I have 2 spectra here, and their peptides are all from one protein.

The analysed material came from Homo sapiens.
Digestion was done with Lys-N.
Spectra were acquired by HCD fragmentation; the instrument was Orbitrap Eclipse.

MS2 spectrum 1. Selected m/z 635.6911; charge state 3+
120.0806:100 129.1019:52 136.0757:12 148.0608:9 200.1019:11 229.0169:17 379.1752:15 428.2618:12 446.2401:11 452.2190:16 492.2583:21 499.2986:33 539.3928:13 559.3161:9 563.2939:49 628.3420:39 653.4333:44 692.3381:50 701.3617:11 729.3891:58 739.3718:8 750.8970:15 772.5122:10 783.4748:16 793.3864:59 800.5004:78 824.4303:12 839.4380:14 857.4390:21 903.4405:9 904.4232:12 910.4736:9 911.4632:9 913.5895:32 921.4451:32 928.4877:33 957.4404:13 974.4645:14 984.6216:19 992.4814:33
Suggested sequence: KILLANFLAQTEALM[Oxidation]RG
Certainty: confident
Explained peaks:
imm(F) 120.0806
internal AQ 200.1019
y3 379.1752
y4-CH4SO 428.2618
internal LANF 446.2401
y8-H2O^2 452.2190
y4 492.2583
y5-CH4SO 499.2986
b5 539.3928
y5 563.2939
y6-CH4SO 628.3420
b6 653.4333
y6 692.3381
y7-CH4SO 729.3891
a7 772.5122
b7-NH3 783.4748
y7 793.3864
b7 800.5004
y8-H2O 903.4405
y8-NH3 904.4232
b8 913.5895
y8 921.4451
y9-CH4SO 928.4877
y9-H2O 974.4645
b9 984.6216
y9 992.4814

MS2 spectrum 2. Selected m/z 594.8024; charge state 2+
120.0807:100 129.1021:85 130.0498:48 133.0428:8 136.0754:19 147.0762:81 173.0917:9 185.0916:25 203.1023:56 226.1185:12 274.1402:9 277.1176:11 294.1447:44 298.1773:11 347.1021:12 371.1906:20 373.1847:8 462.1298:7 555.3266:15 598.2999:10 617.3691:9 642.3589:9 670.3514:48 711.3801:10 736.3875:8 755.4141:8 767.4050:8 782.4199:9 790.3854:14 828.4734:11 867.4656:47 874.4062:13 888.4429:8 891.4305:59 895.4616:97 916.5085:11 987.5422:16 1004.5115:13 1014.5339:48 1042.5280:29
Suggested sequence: [Acetyl]-AALTRDPQFQ
Certainty: confident
Explained peaks:
imm(F) 120.0807
y1-NH3 130.0498
y1 147.0762
b2 185.0916
internal PQ 226.1185
y2-NH3 277.1176
y2 294.1447
b3 298.1773
internal TRD 373.1847
b5 555.3266
a6 642.3589
b6 670.3514
b7 767.4050
y6 790.3854
a8 867.4656
y7-NH3 874.4062
y7 891.4305
b8 895.4616
y8 1004.5115
a9 1014.5339
b9 1042.5280

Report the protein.
Glucose-6-phosphate isomerase (GPI, P06744).

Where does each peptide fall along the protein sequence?
AALTRDPQFQ (2-11), KILLANFLAQTEALMRG (423-439).

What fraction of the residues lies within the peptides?
They cover 27 of 558 residues (5%).